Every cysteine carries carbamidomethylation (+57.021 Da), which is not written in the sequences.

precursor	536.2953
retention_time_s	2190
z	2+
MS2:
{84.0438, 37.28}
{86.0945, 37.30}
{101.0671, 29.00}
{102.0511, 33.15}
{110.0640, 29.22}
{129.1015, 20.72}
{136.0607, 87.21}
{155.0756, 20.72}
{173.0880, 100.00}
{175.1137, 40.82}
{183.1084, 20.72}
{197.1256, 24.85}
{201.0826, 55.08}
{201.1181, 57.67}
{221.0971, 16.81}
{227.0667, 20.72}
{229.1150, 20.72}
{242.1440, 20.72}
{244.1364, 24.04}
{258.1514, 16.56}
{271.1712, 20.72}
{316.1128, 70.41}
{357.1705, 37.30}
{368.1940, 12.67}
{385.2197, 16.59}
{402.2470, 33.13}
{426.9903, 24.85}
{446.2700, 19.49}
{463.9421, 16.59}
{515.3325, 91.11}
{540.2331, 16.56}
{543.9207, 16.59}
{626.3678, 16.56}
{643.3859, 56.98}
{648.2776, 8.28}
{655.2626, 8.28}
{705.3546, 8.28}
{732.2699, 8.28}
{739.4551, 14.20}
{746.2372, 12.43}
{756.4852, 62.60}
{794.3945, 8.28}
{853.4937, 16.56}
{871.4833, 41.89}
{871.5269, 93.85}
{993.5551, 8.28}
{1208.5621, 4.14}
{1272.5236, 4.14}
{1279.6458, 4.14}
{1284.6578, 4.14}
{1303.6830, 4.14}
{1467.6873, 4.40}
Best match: AEDLQINLR
Conf.: firm, 99%
Other candidates: none found
Chemical formula: C45H78N14O16 | Calculated mass: 1070.5720 Da | Order taken from the database: A1-E2, N7-L8
Fragment ions:
mz,ion
84.0438,imm(E-H2O)
86.0945,imm(L/I)
173.0880,a2
175.1137,y1
201.0826,b2
229.1150,DL internal
271.1712,y2-NH3
316.1128,b3
357.1705,DLQ internal
385.2197,y3-NH3
402.2470,y3
515.3325,y4
540.2331,b5-NH3
626.3678,y5-NH3
643.3859,y5
739.4551,y6-NH3
756.4852,y6
853.4937,y7-H2O
871.4833,y7

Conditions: Digestion enzyme: trypsin.